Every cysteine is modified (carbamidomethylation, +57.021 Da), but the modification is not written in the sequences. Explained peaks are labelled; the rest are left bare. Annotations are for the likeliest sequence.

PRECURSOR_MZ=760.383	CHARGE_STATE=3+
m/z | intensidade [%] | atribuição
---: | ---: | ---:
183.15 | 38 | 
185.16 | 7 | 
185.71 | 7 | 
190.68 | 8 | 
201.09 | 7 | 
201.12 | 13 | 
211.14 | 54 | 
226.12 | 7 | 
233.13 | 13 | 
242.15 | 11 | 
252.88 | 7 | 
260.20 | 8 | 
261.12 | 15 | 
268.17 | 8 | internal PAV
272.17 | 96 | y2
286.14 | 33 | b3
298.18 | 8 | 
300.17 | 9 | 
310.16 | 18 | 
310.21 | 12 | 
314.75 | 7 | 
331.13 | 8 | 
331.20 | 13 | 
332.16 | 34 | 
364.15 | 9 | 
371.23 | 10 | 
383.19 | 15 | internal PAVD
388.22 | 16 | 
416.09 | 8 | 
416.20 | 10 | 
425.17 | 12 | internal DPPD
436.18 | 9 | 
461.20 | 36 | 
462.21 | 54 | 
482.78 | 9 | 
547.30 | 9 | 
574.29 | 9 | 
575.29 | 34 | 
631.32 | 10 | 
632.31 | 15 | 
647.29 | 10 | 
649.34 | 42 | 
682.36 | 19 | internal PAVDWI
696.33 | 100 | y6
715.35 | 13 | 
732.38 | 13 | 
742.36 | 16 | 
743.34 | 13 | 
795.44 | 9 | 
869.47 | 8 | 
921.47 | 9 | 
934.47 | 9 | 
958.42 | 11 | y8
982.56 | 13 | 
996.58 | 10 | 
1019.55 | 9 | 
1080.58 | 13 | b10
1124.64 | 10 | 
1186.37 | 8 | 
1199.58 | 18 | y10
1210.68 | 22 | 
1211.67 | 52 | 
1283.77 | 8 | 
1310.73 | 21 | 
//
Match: GLDIPAVDWIIQFDPPDDPR, very likely
Formula: C105H155N25O32; Calculated mass: 2278.1270 Da; Bonds covered: 5 of 19; Protein match: ATP-dependent RNA helicase HAS1 (HAS1, Q03532); Location: 352-371; Organism: Saccharomyces cerevisiae; Residues the ladder does not order: G1-D3, I4-I10, I11-Q12, F13-D14, P15-D18, P19-R20

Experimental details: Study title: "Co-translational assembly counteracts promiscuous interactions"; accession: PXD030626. Source species: Saccharomyces cerevisiae. Protease for the digest: trypsin. Instrument used: Orbitrap Fusion Lumos. Where isotope peaks gave a fragment's charge, it was converted to its singly charged m/z.